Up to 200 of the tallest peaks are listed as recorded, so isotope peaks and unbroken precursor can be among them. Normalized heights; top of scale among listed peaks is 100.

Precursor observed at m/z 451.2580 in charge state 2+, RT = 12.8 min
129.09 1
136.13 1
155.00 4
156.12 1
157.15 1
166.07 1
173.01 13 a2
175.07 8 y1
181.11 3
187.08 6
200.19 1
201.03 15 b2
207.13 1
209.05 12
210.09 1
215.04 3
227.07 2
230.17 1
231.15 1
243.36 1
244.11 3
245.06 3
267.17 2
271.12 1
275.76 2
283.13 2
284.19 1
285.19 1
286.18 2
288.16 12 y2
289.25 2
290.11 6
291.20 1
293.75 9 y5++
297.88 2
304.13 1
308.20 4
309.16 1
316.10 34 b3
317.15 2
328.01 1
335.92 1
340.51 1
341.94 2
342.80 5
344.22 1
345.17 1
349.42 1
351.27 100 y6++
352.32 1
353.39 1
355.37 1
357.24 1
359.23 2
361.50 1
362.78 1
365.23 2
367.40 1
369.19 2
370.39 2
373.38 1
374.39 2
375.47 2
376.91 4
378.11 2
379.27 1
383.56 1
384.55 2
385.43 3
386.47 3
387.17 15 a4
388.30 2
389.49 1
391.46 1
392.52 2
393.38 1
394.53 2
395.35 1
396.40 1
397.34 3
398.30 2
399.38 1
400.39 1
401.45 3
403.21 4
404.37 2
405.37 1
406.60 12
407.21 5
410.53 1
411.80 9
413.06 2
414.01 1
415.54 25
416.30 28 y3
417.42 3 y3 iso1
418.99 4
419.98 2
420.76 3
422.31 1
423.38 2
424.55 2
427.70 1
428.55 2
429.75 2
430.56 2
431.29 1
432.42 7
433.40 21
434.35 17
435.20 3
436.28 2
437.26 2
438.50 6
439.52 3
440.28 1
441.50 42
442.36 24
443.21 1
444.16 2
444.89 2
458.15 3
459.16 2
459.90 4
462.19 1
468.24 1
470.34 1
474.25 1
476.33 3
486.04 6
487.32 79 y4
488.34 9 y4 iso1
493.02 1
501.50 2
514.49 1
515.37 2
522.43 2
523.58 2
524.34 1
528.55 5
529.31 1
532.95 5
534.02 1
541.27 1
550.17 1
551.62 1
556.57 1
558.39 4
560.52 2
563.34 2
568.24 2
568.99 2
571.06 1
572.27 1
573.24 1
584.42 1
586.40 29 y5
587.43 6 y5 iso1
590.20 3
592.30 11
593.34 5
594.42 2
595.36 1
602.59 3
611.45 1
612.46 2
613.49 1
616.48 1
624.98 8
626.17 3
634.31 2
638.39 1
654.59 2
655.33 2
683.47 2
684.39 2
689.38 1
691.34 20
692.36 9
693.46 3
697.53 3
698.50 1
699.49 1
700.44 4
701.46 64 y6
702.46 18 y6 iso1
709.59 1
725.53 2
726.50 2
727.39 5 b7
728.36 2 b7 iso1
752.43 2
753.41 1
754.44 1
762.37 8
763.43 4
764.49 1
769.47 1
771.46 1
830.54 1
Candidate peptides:
  AEDVAKLR, probability 0.99
Molecular formula: C38H68N12O13
Calculated monoisotopic mass: 900.5029 Da
Mass error: -1.6 ppm
Backbone bonds with an ion: 6 of 7
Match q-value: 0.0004
Protein match: Small ribosomal subunit protein uS5 (rpsE, P21467)
Taxon: Bacillus subtilis
Neutral mass: 900.501 Da
Order not shown by the fragments: A1-E2

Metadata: Organism: Bacillus subtilis subsp. subtilis str. 168. Conditions of this sample: strain: 168 trp+; material: cells (intracellular proteins); extract: Arg-C digest; method: LTQ Orbitrap Elite, CID. Ion dissociation was performed by CID. The fragment scans are low resolution (about ±0.5 m/z).